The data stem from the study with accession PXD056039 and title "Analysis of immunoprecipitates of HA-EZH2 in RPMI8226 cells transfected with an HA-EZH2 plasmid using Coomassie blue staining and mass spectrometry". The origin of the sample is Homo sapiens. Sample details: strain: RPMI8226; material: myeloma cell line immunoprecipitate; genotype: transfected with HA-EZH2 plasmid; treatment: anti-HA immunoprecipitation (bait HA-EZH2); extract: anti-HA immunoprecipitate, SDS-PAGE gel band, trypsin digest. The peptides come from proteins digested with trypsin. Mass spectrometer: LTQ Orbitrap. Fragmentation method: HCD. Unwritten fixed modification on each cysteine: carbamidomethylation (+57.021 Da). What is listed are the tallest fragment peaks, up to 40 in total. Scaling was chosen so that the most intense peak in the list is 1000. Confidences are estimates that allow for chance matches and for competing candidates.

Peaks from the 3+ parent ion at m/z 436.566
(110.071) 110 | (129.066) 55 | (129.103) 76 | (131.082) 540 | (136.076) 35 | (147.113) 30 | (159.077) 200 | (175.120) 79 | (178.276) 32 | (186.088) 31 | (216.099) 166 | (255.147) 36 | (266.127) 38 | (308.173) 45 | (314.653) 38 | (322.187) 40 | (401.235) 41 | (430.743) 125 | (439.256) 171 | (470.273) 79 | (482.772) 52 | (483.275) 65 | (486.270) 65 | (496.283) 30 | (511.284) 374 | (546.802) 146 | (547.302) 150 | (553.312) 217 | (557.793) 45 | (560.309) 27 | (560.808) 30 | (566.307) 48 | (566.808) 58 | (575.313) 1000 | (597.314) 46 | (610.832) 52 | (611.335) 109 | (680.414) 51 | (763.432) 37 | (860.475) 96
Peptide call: SAGAGSPARPPSPR
Estimated probability: 0.99
Formula: C54H90N20O18 | Cleavages seen: 8 of 13 | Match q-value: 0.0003 | Source protein: U7 snRNA-associated Sm-like protein LSm11 (LSM11, P83369) | Location: 10-23 | Organism: Homo sapiens | Stretches of unproven order: P7-R9, P10-P13
Fragment assignments:
- 175.120: y1
- 553.312: y5
- 439.256: y8^2
- 482.772: y9^2
- 511.284: y10^2
- 546.802: y11^2
- 575.313: y12^2
- 610.832: y13^2
- 159.077: b2
- 216.099: b3
- 255.147: y2-NH3
- 763.432: y7-NH3
- 860.475: y8-NH3
- 430.743: y8-NH3^2
- 566.307: y12-H2O^2
- 131.082: a2
- 129.066: int AG
- 186.088: int GAG
- 547.302: y11^2 13C
- 566.808: y12-H2O^2 13C